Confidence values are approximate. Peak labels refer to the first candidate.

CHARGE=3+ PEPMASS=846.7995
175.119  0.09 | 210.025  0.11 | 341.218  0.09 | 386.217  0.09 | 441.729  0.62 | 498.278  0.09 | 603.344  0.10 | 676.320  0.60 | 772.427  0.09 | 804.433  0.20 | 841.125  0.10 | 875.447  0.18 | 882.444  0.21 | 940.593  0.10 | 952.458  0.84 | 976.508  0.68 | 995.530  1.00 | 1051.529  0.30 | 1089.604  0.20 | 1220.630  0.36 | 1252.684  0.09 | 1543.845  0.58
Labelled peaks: 175.119 y1, 441.729 b7²⁺, 498.278 b8²⁺, 603.344 b10²⁺, 676.320 y6, 772.427 y14²⁺, 804.433 y7, 841.125 parent-NH3³⁺, 875.447 y8, 882.444 b7, 976.508 y9, 995.530 b8, 1089.604 y10, 1220.630 y11, 1543.845 y14
Top candidate: LRQQNNQIPIIMLTAKGDELSR (0.90)
Monoisotopic mass: 2537.3748 Da; Matched intensity: 76%; Taxon: Pseudomonas putida; Residues the ladder does not order: L1-Q7, P9-I10, G17-S21

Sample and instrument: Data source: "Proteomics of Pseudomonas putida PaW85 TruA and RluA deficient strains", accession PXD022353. Source species: Pseudomonas putida KT2440. Conditions of this sample: strain: PaW85 (KT2440 isogenic); material: whole cells; genotype: rluA deletion; medium: M9 glucose + casamino acids; time: mid-log phase. Digest: trypsin. The instrument in this experiment was LTQ Orbitrap XL.